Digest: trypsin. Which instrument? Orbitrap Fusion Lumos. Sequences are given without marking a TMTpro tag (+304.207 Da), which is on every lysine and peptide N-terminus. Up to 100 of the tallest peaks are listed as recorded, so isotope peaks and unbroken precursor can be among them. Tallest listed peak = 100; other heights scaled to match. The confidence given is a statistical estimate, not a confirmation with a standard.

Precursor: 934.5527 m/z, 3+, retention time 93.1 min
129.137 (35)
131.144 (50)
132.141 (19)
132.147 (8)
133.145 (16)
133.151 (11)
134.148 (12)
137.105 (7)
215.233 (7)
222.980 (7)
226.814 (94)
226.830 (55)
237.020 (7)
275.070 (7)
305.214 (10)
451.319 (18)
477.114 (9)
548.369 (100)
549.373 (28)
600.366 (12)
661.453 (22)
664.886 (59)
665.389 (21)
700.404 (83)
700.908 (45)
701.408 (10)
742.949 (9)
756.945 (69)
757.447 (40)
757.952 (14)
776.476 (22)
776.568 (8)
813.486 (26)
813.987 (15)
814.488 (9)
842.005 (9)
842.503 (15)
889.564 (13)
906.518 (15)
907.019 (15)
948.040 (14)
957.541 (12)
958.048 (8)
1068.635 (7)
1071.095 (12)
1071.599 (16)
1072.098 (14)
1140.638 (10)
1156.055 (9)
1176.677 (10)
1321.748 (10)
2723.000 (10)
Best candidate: FKESVEAILGETLDLPK
Posterior probability: 0.99
Modified residues: only the fixed ones
Monoisotopic mass: 2800.6408 Da
Precursor mass error: -1.6 ppm
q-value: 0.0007
Order not fixed by the main ion series: F1-V5
Interpreted peaks:
* 129.14 = reporter
* 131.14 = reporter
* 132.14 = reporter
* 132.15 = reporter
* 133.15 = reporter
* 133.15 = reporter
* 134.15 = reporter
* 305.21 = cleaved tag
* 451.32 = y1
* 548.37 = y2
* 549.37 = y2+i
* 600.37 = b5^2
* 661.45 = y3
* 664.89 = b6^2
* 665.39 = b6^2+i
* 700.40 = b7^2
* 700.91 = b7^2+i
* 701.41 = b7^2+2i
* 756.95 = b8^2
* 757.45 = b8^2+i
* 757.95 = b8^2+2i
* 776.48 = y4
* 813.49 = b9^2
* 813.99 = b9^2+i
* 814.49 = b9^2+2i
* 842.01 = b10^2
* 842.50 = b10^2+i
* 889.56 = y5
* 906.52 = b11^2
* 907.02 = b11^2+i
* 948.04 = b12-H2O^2
* 1071.10 = b14^2
* 1071.60 = b14^2+i
* 1072.10 = b14^2+2i
* 1176.68 = y8